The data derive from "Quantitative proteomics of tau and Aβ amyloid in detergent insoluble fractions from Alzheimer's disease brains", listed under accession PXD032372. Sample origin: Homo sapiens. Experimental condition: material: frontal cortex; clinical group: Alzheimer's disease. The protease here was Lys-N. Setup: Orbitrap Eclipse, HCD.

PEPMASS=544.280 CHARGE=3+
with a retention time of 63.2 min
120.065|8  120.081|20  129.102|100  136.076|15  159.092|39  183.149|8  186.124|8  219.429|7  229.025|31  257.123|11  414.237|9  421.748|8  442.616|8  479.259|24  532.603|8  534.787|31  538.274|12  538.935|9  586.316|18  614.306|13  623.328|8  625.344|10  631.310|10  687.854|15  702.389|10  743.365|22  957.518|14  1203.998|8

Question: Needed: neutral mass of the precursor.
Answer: Evaluating 3 × (m/z − 1.00728) gives 1629.818 Da.

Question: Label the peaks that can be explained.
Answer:
120.065 y1 +T
257.123 y2 +H
702.389 y6
186.124 b2 +KG
414.237 b4 +VE
614.306 b6 +AE
743.365 b7 +E
631.310 b11(2+)
687.854 b12(2+) +L
586.316 a6
538.274 parent-18(3+)
120.081 immonium F
159.092 immonium W

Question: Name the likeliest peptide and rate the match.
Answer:
#1 KGVEAEEWGKFLHT 0.99